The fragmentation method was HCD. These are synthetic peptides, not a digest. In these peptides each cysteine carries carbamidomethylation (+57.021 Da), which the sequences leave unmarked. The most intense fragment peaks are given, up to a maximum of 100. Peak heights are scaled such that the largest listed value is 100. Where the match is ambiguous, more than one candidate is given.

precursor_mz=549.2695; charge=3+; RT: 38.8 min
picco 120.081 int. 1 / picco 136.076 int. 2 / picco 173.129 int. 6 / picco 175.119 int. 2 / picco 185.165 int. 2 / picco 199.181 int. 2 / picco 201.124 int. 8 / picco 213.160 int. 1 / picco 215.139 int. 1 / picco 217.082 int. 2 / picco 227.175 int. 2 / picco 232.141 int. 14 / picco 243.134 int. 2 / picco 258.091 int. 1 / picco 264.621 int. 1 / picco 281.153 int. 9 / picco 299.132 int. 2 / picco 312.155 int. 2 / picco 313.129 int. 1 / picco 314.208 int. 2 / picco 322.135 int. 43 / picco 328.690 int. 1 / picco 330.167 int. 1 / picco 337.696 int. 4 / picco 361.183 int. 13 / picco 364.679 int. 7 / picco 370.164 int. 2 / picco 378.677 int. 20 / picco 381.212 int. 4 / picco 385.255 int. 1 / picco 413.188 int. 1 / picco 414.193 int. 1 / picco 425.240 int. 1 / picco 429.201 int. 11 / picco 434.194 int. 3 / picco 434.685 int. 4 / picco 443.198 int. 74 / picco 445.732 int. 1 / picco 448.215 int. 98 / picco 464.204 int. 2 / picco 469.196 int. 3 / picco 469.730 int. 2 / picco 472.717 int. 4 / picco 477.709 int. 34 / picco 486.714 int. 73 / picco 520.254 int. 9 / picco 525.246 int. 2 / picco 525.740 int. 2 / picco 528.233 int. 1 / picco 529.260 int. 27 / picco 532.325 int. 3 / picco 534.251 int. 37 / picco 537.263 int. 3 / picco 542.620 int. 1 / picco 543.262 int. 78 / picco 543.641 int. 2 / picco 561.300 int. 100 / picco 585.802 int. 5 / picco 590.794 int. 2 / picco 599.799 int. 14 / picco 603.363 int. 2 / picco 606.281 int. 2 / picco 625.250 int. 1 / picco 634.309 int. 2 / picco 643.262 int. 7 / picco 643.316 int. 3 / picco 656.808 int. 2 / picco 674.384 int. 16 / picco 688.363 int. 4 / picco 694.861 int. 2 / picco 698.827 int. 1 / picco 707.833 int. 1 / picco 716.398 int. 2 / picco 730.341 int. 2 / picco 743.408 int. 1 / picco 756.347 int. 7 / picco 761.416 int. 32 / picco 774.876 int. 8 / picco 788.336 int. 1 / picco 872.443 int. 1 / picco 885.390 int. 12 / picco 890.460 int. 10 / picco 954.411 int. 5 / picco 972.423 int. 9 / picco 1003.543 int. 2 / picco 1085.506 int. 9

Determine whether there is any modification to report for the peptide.
No modifications to list.

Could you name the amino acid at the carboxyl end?
R, arginine.

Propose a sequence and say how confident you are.
PCRNDLESLLSEGR
How sure: 0.99

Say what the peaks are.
{"SL-CO internal": 173.129, "y(1)+": 175.119, "LL-CO internal": 199.181, "SL internal": 201.124, "LE-CO internal": 215.139, "ES internal": 217.082, "LL internal": 227.175, "y(2)+": 232.141, "LE internal": 243.134, "b(2)+": 258.091, "b(4)++": 264.621, "y(5)++": 281.153, "LES-H2O internal": 312.155, "b(5)-H2O++": 313.129, "SLL internal": 314.208, "b(5)++": 322.135, "y(6)-H2O++": 328.690, "LES internal": 330.167, "y(6)++": 337.696, "y(3)+": 361.183, "b(6)-NH3++": 370.164, "b(6)++": 378.677, "y(7)++": 381.212, "b(3)+": 414.193, "b(7)-H2O++": 434.194, "b(7)-NH3++": 434.685, "b(7)++": 443.198, "y(8)++": 445.732, "y(4)+": 448.215, "b(8)-H2O++": 477.709, "b(8)++": 486.714, "b(4)+": 528.233, "b(9)-H2O++": 534.251, "b(9)++": 543.262, "y(5)+": 561.300, "b(10)-H2O++": 590.794, "b(10)++": 599.799, "b(5)-H2O+": 625.250, "b(11)-H2O++": 634.309, "b(5)+": 643.262, "b(11)++": 643.316, "y(6)+": 674.384, "y(12)++": 694.861, "b(12)-H2O++": 698.827, "b(12)++": 707.833, "y(7)-H2O+": 743.408, "b(6)+": 756.347, "y(7)+": 761.416, "y(13)++": 774.876, "y(8)-H2O+": 872.443, "b(7)+": 885.390, "y(8)+": 890.460, "b(8)-H2O+": 954.411, "b(8)+": 972.423, "y(9)+": 1003.543, "b(9)+": 1085.506}

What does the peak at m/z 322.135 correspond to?
The signal at m/z 322.135 corresponds to b(5)++, namely the first 5 residues (PCRND), charge 2+.

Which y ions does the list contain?
y1, y2, y3, y4, y5, y6, y7, y8, y9, y12 and y13.

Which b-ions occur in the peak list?
b2, b3, b4, b5, b6, b7, b8, b9, b10, b11 and b12.

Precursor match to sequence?
The calculated m/z equals 549.2703; accordingly, the error equals -1.4 ppm.